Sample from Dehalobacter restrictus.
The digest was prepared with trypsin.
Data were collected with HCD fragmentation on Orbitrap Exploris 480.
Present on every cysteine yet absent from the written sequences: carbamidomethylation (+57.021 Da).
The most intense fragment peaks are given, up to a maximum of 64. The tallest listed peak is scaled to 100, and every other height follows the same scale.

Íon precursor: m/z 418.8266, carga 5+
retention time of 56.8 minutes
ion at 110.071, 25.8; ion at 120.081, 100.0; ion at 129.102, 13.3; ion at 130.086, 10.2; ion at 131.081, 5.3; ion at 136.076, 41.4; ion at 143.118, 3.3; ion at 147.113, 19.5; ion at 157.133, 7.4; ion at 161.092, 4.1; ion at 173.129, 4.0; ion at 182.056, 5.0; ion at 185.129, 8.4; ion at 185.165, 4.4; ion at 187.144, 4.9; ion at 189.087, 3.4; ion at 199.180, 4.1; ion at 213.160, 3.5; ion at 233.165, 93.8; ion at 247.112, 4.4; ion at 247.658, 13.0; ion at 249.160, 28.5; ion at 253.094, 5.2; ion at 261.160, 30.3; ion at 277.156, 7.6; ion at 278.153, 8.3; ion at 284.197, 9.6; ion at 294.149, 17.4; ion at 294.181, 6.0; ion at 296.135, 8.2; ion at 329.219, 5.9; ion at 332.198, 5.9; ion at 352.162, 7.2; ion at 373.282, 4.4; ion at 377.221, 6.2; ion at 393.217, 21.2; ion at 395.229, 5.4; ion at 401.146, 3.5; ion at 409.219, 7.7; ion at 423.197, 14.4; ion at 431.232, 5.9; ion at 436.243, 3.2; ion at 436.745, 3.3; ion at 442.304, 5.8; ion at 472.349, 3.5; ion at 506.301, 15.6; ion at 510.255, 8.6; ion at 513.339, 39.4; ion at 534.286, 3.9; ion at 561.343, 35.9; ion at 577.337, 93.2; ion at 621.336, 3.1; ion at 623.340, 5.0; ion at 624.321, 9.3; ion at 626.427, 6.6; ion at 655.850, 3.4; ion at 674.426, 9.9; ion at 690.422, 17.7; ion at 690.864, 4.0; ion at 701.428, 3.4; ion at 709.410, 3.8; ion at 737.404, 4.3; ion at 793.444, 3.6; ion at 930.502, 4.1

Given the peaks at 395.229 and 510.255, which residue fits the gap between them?
The gap equals 115.026 and corresponds to aspartate (D), which has a residue mass of 115.027.

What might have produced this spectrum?
GTHLITSAIEHHAVLDTFK [high, 99%]

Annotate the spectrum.
120.081: imm F | 110.071: imm H | 147.113: y1 | 129.102: y1-H2O | 130.086: y1-NH3 | 284.197: internal-AVL | 510.255: y4 | 296.135: b3 | 409.219: b4 | 277.156: y2-NH3 | 377.221: y3-H2O | 294.181: y2 | 395.229: y3 | 131.081: a2 | 930.502: y8 | 690.864: y12++ | 534.286: y9++ | 793.444: y7
Probably mixed in: FLAIVM[Oxidation]K (2+, m/z 419.25): 261.160: b2 | 294.149: y2 | 332.198: b3 | 393.217: y3 | 506.301: y4 | 577.337: y5 | 690.422: y6